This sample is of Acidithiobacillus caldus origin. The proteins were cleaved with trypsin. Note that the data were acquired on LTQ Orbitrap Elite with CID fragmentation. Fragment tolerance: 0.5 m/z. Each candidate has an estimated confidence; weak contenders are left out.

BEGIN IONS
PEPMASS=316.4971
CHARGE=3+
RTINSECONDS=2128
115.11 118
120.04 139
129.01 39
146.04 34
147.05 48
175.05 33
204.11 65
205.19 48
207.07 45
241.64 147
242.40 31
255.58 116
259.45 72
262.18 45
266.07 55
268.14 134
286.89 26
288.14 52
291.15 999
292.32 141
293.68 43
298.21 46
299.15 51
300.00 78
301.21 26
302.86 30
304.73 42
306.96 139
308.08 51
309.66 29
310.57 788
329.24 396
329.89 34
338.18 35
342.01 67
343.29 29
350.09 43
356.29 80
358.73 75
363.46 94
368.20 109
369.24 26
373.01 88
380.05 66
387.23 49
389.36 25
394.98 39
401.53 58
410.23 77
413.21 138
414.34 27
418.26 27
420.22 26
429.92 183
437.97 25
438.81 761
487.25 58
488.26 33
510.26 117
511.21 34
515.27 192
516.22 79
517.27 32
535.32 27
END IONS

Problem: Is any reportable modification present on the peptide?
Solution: The answer is no.

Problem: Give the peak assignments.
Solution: 120.04 Imm-F; 147.05 y1; 204.11 y2; 255.58 b5^2; 266.07 b3; 291.15 y3; 310.57 precursor-H2O^3; 329.24 b6^2; 373.01 b7^2; 413.21 b4; 414.34 b4 iso1; 429.92 y8-H2O^2; 438.81 y8^2; 510.26 b5; 511.21 b5 iso1; 535.32 y5

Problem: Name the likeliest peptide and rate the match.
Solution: {"AGHFPFSGK": 0.99}

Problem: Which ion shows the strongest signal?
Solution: Ion y3 is the peak at m/z 291.15: the last 3 residues (SGK), charge 1+.

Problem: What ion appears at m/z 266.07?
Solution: Assignment for m/z 266.07: b3, i.e. the first 3 residues (AGH), charge 1+.